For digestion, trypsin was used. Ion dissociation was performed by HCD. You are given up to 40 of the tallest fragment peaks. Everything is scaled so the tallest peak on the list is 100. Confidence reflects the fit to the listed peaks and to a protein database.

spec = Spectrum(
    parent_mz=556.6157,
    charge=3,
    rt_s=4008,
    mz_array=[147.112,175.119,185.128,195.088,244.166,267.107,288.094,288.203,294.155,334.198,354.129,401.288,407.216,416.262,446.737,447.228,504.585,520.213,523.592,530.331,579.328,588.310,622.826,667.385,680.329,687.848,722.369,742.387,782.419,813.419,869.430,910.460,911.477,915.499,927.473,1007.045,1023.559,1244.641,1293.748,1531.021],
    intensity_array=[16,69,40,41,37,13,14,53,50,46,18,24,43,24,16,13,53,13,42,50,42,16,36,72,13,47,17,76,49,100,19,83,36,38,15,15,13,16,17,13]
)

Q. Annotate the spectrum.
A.
175.119 y1
195.088 int. GH
267.107 int. HE
288.203 y2
294.155 b3
334.198 y5(2+)
401.288 y3
446.737 y7-H2O(2+)
447.228 y7-NH3(2+)
504.585 y12(3+)
523.592 y13(3+)
530.331 y4
667.385 y5
687.848 y11(2+)
782.419 y6
910.460 y7
1023.559 y8

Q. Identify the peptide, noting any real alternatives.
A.
1. VGHMGYIQDHELIR	99%
Apparently also in the isolation window: ADGQYYLQR, 2+, precursor 557.27. Ions: y3 416.262, y4 579.328, y5 742.387, y7 927.473